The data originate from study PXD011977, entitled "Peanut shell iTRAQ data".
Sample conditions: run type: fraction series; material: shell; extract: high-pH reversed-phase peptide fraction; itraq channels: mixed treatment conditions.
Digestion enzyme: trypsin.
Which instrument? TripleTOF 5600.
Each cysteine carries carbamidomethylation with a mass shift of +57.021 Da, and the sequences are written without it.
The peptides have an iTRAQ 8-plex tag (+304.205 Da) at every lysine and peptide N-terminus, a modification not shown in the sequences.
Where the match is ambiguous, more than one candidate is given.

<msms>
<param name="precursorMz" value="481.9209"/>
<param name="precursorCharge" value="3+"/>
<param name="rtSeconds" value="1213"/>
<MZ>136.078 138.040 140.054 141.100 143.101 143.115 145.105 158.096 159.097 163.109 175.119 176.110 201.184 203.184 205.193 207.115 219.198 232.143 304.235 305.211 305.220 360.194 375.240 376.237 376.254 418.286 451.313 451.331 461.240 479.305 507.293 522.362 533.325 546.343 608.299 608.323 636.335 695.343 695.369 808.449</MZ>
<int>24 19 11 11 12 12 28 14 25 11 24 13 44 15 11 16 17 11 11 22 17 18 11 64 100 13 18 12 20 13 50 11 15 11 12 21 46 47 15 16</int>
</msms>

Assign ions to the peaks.
175.119: y1, 232.143: y2, 360.194: y3, 461.240: y4, 608.323: y5, 695.343: y6, 376.254: b1, 507.293: b2, 636.335: b3, 479.305: a2, 305.211: cleaved tag

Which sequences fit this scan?
  AMELSFTQGR 99%

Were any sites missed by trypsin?
No, none.